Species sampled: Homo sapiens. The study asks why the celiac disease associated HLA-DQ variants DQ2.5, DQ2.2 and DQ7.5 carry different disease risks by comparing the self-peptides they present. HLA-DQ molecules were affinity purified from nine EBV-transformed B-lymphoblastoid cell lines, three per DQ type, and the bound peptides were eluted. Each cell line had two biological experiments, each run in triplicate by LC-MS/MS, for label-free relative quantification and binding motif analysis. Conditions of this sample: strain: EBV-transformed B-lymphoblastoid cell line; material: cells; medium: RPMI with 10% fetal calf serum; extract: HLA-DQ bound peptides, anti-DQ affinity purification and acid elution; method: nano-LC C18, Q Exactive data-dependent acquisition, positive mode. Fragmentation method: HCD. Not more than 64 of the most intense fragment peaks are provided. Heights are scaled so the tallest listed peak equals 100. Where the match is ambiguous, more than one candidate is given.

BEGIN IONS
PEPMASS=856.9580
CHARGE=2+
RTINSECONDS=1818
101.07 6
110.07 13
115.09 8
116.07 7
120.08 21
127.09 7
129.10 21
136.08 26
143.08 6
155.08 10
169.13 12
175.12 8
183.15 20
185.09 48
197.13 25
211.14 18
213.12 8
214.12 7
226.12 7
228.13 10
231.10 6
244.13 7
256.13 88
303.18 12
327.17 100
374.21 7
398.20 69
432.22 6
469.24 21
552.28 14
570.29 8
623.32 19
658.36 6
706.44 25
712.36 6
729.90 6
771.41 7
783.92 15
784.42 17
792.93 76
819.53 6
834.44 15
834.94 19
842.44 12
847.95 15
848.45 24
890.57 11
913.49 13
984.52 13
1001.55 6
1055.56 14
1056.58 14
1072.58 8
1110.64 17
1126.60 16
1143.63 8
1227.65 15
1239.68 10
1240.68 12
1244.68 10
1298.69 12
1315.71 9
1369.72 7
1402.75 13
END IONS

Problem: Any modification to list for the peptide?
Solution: Yes, modified as follows: acetylation on the N-terminus.

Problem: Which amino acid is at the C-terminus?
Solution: Glutamine [Q].

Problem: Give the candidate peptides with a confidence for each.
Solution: [Acetyl]-AAAAAATAAAAASIRERQ, probability 99%

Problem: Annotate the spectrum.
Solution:
b4 327.17
b3 256.13
b5 398.20
b2 185.09
prec-NH3++ 848.45
b6 469.24
b8-H2O 623.32
b17++ isotope 784.42
y11-NH3 1126.60
prec-H2O++ 847.95
y12-NH3 1227.65
b17++ 783.92
y10-NH3 1055.56
b7-H2O 552.28
y9-NH3 984.52
y8-NH3 913.49
y13-NH3 1298.69
y2 303.18
y7-NH3 842.44
y12 1244.68
a3 228.13
y13 1315.71
b7 570.29
y10 1072.58
y11 1143.63
int. AA-CO 115.09
int. AAT-H2O 226.12
int. AAT 244.13
int. AAA 214.12
y14-NH3 1369.72
y6-NH3 771.41
y13++ 658.36
int. AA 143.08
b9 712.36
y9 1001.55
y3 432.22
imm Q 101.07